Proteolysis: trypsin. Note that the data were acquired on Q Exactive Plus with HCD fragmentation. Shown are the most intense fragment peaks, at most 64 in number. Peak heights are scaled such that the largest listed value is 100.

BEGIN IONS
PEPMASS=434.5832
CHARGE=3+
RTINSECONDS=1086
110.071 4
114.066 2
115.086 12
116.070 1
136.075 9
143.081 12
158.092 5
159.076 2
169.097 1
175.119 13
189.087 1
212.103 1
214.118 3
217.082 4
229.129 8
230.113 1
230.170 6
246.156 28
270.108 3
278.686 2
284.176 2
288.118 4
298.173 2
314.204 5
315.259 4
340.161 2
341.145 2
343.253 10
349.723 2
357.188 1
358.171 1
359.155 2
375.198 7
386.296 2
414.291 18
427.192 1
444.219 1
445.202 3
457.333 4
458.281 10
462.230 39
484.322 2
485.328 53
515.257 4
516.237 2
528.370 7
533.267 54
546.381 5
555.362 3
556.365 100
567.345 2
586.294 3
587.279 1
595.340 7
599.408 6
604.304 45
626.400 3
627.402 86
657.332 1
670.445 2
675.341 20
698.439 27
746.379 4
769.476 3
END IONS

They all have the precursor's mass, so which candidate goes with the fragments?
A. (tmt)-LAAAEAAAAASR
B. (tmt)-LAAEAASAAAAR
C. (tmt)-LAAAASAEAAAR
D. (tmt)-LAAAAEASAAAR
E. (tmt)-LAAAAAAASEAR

E. Compare the matched b and y ions: 6 for A, 5 for B, 9 for C, 9 for D and 15 for E.

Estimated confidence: confident
Peak annotations: 175.119 = y1, 246.156 = y2, 375.198 = y3, 462.230 = y4, 533.267 = y5, 604.304 = y6, 675.341 = y7, 746.379 = y8, 343.253 = b1, 414.291 = b2, 485.328 = b3, 556.365 = b4, 627.402 = b5, 698.439 = b6, 769.476 = b7, 158.092 = y1-NH3, 229.129 = y2-NH3, 357.188 = y3-H2O, 358.171 = y3-NH3, 444.219 = y4-H2O, 445.202 = y4-NH3, 515.257 = y5-H2O, 516.237 = y5-NH3, 586.294 = y6-H2O, 587.279 = y6-NH3, 657.332 = y7-H2O, 315.259 = a1, 386.296 = a2, 457.333 = a3, 528.370 = a4, 599.408 = a5, 670.445 = a6, 115.086 = internal AA-CO, 143.081 = internal AA, 159.076 = internal AS, 189.087 = internal SE-CO, 212.103 = internal AAS-H2O, 214.118 = internal AAA, 217.082 = internal SE, 230.113 = internal AAS, 270.108 = internal ASE-H2O, 288.118 = internal ASE, 359.155 = internal AASE, 230.170 = tag ion